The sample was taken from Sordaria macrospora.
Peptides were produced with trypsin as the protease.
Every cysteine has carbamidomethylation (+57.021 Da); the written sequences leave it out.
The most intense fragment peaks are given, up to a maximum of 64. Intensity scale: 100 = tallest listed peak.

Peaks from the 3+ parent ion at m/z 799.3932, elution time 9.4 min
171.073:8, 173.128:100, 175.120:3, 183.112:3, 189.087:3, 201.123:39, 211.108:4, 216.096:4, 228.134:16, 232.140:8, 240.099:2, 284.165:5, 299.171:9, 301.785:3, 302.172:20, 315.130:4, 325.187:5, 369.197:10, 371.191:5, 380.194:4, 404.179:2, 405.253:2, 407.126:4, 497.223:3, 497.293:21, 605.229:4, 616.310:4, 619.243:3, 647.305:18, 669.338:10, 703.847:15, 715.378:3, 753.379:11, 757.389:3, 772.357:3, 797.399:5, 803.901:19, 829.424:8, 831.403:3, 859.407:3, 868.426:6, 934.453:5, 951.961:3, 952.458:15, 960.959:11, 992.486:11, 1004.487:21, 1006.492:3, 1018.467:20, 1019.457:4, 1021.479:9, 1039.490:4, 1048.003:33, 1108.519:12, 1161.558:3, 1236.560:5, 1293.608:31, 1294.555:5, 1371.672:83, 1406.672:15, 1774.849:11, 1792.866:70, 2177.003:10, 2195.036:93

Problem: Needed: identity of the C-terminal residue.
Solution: It is arginine (R).

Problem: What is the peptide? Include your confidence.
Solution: SITSSQGETVIGQSSHQGDKHGR
Certainty: 0.99

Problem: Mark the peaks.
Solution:
y1 175.120
y2 232.140
y3 369.197
y4 497.293
y6 669.338
y7 797.399
y8 934.453
y9 1021.479
y10 1108.519
y11 1236.560
y12 1293.608
y12 2+ 647.305
y13 1406.672
y13 2+ 703.847
y14 2+ 753.379
y15 2+ 803.901
y16 2+ 868.426
y17 1792.866
y18 2+ 960.959
y19 2+ 1004.487
y20 2+ 1048.003
b2 201.123
b3 302.172
y16-H2O 2+ 859.407
y17-H2O 1774.849
y18-H2O 2+ 951.961
y18-NH3 2+ 952.458
y20-NH3 2+ 1039.490
b2-H2O 183.112
b3-H2O 284.165
b4-H2O 371.191
b8-H2O 772.357
a2 173.128
TS internal 189.087
SQ internal 216.096
IGQ internal 299.171
QGE internal 315.130
TSSQ internal 404.179

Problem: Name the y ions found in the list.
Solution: y1, y2, y3, y4, y6, y7, y8, y9, y10, y11, y12, y13, y14, y15, y16, y17, y18, y19 and y20.

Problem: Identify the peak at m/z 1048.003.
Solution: The peak at m/z 1048.003 belongs to y20 2+, i.e. the last 20 residues (SSQGETVIGQSSHQGDKHGR), charge 2+.